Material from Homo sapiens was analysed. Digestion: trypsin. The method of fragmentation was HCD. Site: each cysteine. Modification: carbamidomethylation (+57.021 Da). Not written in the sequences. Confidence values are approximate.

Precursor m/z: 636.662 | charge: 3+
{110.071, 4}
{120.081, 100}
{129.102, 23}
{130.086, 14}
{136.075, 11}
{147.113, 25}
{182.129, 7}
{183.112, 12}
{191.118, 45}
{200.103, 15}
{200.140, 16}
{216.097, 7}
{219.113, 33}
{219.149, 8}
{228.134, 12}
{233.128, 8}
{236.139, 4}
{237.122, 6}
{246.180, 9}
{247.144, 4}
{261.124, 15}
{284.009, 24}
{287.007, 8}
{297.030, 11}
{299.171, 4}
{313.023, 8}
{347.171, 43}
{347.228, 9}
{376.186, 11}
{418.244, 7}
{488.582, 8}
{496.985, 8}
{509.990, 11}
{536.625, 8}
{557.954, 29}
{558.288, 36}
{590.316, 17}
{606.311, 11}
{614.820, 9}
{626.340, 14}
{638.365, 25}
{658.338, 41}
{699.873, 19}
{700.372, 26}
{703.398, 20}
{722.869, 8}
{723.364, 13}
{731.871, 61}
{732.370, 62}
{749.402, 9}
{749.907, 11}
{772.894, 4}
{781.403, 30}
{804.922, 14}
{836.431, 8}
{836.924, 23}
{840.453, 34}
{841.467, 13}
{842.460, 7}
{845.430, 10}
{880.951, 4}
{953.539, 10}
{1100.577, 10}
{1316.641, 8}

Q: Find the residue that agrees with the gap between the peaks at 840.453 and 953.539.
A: Difference 113.086, in line with leucine or isoleucine (L/I) (residue mass 113.084).

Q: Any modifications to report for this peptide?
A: Yes, the peptide carries oxidation on M8.

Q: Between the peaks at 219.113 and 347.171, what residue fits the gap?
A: A difference of 128.058 is observed; it matches glutamine (Q), residue mass 128.059.

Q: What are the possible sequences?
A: {"FAQVFSQM(ox)IHLNETVK": 0.99}

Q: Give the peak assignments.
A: immonium H 110.07; immonium F 120.08; y1-H2O 129.10; y1-NH3 130.09; y1 147.11; a2 191.12; int. AQ 200.10; int. QV-CO 200.14; int. SQ 216.10; b2 219.11; int. VF-CO 219.15; int. QV 228.13; y2 246.18; int. VF 247.14; int. M(ox)I 261.12; int. AQV 299.17; b3 347.17; y3 347.23; y5 590.32; y10-NH3++ 606.31; y10++ 614.82; y11-CH4SO++ 626.34; y11++ 658.34; y12-CH4SO++ 699.87; y12-CH4SO++ M+1 700.37; y6 703.40; y12-H2O++ 722.87; y12-NH3++ 723.36; y12++ 731.87; y12++ M+1 732.37; y13-CH4SO++ 749.40; y13-CH4SO++ M+1 749.91; y13-NH3++ 772.89; y13++ 781.40; y14-H2O++ 836.43; y14-NH3++ 836.92; y7 840.45; y14++ 845.43; y15++ 880.95; y8 953.54; y9 1100.58

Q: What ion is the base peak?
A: The signal at m/z 120.081 is annotated immonium F: the immonium ion of phenylalanine.

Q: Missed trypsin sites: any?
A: Zero.